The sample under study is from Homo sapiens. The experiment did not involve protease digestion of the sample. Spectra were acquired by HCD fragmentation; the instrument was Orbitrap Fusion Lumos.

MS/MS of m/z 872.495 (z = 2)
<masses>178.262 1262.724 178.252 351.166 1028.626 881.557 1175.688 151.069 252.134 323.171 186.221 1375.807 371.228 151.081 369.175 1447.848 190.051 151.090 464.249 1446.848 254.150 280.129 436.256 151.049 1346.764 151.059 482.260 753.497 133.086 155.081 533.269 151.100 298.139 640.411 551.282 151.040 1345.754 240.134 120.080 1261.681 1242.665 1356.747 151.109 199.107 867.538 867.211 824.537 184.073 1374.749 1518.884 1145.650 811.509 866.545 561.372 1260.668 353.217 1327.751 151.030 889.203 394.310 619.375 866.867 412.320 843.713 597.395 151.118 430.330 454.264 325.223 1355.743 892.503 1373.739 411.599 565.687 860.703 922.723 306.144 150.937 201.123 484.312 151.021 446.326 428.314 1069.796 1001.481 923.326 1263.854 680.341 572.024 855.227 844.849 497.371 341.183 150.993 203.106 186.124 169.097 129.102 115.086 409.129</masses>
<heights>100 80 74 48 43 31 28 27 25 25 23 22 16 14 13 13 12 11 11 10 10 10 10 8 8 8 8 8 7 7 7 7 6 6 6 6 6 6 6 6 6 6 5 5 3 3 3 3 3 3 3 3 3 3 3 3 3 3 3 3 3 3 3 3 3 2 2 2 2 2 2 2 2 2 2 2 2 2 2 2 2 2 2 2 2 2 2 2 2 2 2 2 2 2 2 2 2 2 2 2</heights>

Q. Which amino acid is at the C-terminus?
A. Valine (V).

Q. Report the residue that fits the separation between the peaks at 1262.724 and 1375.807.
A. That is a gap of 113.083, so it matches leucine or isoleucine (L/I) (residue mass 113.084).

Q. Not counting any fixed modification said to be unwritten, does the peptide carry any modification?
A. No, none to report.

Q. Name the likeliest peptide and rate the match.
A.
- EPAAISFFGALRIPGVV: high, 99%

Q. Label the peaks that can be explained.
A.
* 371.228 = y_4
* 484.312 = y_5 +I
* 640.411 = y_6 +R
* 753.497 = y_7 +L
* 824.537 = y_8 +A
* 881.557 = y_9 +G
* 1028.626 = y_10 +F
* 1175.688 = y_11 +F
* 1262.724 = y_12 +S
* 1375.807 = y_13 +I
* 1446.848 = y_14 +A
* 298.139 = b_3 +EPA
* 369.175 = b_4 +A
* 482.260 = b_5 +I
* 1260.668 = b_12
* 1373.739 = b_13 +I
* 353.217 = y_4-H2O
* 280.129 = b_3-H2O
* 351.166 = b_4-H2O
* 464.249 = b_5-H2O
* 551.282 = b_6-H2O
* 1242.665 = b_12-H2O
* 1355.743 = b_13-H2O
* 199.107 = a_2
* 341.183 = a_4
* 454.264 = a_5
* 1345.754 = a_13
* 155.081 = int PG
* 169.097 = int PA
* 201.123 = int IS
* 240.134 = int PAA
* 254.150 = int PGV
* 120.080 = imm(F)
* 1346.764 = a_13 13C
* 1374.749 = b_13 13C
* 1447.848 = y_14 13C

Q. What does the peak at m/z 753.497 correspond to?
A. m/z 753.497: y_7, the last 7 residues (LRIPGVV), charge 1+.